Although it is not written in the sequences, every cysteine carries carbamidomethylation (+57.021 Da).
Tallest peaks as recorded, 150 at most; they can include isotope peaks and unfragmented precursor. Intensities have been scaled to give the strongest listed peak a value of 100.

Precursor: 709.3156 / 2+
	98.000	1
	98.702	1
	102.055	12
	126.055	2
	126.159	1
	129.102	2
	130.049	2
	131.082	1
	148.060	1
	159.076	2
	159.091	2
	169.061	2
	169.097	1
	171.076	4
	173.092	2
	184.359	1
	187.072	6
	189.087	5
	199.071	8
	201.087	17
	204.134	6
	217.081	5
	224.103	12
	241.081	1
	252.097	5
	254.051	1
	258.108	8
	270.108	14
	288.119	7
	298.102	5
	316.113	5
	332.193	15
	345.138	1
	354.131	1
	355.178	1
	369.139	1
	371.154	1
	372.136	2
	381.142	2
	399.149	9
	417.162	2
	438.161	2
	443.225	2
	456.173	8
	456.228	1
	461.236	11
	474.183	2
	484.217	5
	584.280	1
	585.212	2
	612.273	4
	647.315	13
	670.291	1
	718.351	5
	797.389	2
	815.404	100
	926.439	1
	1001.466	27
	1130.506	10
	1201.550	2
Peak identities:
204.134: y2
332.193: y4
461.236: y5
647.315: y6
718.351: y7
815.404: y8
1001.466: y10
1130.506: y11
1201.550: y12
217.081: b2
288.119: b3
417.162: b4
474.183: b5
129.102: y1-H2O
443.225: y5-H2O
797.389: y8-H2O
926.439: y9-H2O
199.071: b2-H2O
270.108: b3-H2O
399.149: b4-H2O
456.173: b5-H2O
585.212: b6-H2O
102.055: a1
189.087: a2
131.082: SA-CO internal
159.076: SA internal
169.061: EG-H2O internal
169.097: PA internal
173.092: AE-CO internal
187.072: EG internal
201.087: AE internal
258.108: AEG internal
298.102: EGE-H2O internal
316.113: EGE internal
345.138: SAEG internal
355.178: PAW internal
484.217: EPAW internal
159.091: Imm-W
Potential peptides:
1. ESAEGEPAWEGAGK 99%
Intensity explained: 87%
Bonds covered: 10 of 13
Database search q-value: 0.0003
Order not shown by the fragments: E1-S2, G11-A12, G13-K14

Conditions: In terms of species, the sample is from Nematostella vectensis. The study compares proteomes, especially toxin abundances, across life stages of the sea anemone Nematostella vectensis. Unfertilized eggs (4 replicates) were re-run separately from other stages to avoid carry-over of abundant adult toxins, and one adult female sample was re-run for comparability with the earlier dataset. The enzyme used for digestion was trypsin. Instrument used: Q Exactive. Note that fragments of known charge are reported as if singly charged.